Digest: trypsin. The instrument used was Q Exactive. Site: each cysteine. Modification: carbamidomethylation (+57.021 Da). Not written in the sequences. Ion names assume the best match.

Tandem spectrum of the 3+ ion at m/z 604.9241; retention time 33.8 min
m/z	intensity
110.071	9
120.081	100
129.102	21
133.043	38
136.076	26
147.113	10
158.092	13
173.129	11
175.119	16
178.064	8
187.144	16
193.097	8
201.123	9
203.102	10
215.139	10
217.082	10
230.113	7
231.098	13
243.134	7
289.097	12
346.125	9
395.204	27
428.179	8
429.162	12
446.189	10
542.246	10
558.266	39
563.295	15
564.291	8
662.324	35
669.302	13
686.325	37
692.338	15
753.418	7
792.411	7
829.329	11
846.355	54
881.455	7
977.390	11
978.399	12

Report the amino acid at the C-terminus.
Arginine [R].

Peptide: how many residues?
The peptide has 14 residues.

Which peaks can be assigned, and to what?
imm(F) (120.081), imm(C(cam)) (133.043), imm(Y) (136.076), y1-NH3 (158.092), y1 (175.119), int(TI-CO) (187.144), a2 (203.102), int(TI) (215.139), int(DT) (217.082), b2 (231.098), int(IE) (243.134), int(CQ) (289.097), b3 (346.125), y3 (395.204), b4-H2O (429.162), b5-H2O (542.246), y4 (558.266), y5-NH3 (669.302), y5 (686.325), y6-NH3 (829.329), y6 (846.355), y7 (977.390), y7+i (978.399)

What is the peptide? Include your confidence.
{"TEDTIEFMCQYGYR": 0.99}

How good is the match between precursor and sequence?
Error in ppm: +0.6 (calculated m/z 604.9238).

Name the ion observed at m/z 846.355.
The signal at m/z 846.355 corresponds to y6, namely the last 6 residues (CQYGYR), charge 1+.